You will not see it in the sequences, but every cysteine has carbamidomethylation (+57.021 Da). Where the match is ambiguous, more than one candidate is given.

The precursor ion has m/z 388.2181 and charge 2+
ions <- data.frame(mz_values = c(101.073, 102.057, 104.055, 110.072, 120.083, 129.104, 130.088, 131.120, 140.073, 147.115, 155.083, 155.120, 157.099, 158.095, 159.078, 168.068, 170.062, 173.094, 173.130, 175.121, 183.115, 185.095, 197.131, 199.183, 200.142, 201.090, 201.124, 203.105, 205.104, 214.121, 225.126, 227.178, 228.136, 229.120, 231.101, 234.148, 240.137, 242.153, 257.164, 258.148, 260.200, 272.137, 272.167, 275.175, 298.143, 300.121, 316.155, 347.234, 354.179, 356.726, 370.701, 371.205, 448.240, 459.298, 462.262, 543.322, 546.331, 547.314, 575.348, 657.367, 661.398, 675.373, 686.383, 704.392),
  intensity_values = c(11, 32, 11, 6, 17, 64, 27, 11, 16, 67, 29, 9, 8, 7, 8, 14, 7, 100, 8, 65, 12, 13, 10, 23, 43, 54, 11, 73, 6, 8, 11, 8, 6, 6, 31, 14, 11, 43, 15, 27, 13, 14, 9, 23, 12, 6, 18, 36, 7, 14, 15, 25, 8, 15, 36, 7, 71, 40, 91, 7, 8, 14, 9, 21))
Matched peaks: 147.115 = y1 +K, 260.200 = y2 +L, 347.234 = y3 +S, 462.262 = y4 +D, 575.348 = y5 +I, 704.392 = y6 +E, 201.090 = b2 +AE, 129.104 = y1-H2O, 130.088 = y1-NH3, 686.383 = y6-H2O, 173.094 = a2, 298.143 = IDS-H2O internal, 316.155 = IDS internal, 102.057 = imm E
Candidate sequences:
1) AEIDSLK, probability 65%
2) AEIDSIK, probability 30%
These differ only by I and L, which have the same mass.
Observed mass: 774.422 Da

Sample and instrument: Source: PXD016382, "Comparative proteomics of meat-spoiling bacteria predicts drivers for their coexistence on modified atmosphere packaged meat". Sample conditions: material: bacterial cells; medium: meat simulation medium; time: exponential growth phase. Enzyme: trypsin. Spectra were acquired by HCD fragmentation; the instrument was Q Exactive HF-X.